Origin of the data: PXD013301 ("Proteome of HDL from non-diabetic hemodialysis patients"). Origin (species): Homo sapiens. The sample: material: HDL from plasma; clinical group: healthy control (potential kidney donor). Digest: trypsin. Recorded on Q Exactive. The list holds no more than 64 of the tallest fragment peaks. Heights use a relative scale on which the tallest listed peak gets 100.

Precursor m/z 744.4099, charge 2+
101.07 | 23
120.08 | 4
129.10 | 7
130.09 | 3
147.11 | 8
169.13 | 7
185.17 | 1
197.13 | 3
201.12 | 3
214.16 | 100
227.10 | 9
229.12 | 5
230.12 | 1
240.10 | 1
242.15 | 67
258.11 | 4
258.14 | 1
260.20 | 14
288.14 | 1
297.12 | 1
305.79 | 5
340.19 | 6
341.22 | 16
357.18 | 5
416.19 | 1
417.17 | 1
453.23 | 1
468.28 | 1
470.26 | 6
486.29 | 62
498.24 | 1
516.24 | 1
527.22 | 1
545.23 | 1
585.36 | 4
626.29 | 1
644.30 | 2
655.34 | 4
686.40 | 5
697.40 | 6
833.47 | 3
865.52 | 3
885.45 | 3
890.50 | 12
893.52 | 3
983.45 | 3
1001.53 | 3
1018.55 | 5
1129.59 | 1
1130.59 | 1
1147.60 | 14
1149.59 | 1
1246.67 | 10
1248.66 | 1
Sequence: [+57.0215]-ALVEQGFTVPEIK
Confidence in the match: moderate
Peak identities: {"214.16": "a2", "242.15": "b2", "486.29": "y4", "101.07": "a1", "341.22": "b3", "260.20": "y2", "1147.60": "y10", "890.50": "y8", "1246.67": "y11", "227.10": "int. PE", "147.11": "y1", "169.13": "int. VP-CO", "129.10": "y1-H2O", "340.19": "int. PEI", "470.26": "b4", "686.40": "y6", "229.12": "int. VE", "1018.55": "y9", "357.18": "int. VEQ", "258.11": "int. EQ", "585.36": "y5", "655.34": "b6", "120.08": "imm(F)", "833.47": "y7", "1001.53": "y9-NH3", "197.13": "int. VP", "130.09": "y1-NH3", "201.12": "int. TV", "885.45": "b8-H2O", "468.28": "y4-H2O", "230.12": "int. EQ-CO", "1130.59": "y10-H2O M+1", "1129.59": "y10-H2O", "240.10": "int. EQ-H2O"}